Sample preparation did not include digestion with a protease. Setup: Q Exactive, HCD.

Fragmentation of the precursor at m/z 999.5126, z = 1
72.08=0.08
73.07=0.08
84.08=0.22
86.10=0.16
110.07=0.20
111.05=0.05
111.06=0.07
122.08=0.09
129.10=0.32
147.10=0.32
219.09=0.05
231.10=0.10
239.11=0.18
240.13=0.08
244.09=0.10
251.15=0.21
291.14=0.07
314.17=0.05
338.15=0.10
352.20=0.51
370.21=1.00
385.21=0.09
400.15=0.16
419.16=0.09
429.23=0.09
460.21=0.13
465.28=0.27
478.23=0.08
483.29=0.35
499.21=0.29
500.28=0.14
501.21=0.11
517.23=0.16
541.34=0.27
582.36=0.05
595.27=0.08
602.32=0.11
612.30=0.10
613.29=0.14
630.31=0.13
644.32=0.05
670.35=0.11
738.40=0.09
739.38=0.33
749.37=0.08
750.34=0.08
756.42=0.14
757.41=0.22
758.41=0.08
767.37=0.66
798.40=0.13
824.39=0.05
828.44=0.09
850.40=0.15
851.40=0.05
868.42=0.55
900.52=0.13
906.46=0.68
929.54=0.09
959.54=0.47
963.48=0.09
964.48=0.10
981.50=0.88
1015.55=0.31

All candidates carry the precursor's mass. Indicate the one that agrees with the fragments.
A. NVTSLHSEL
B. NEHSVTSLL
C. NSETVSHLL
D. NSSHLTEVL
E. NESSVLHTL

NESSVLHTL, option E. How many b and y ions match? 2 for A, 3 for B, 1 for C, 1 for D and 9 for E.

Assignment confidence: very high
Annotated peaks:
immonium V 72.08
immonium L/I 86.10
immonium H 110.07
HT internal 239.11
b2 244.09
LH internal 251.15
y3-H2O 352.20
y3 370.21
b4-H2O 400.15
y4-H2O 465.28
y4 483.29
b5-H2O 499.21
b5 517.23
y5 582.36
a6 602.32
b6-H2O 612.30
b6-NH3 613.29
b6 630.31
a7 739.38
b7-NH3 750.34
y7 756.42
b7 767.37
b8-H2O 850.40
b8-NH3 851.40
b8 868.42
p-H2O 981.50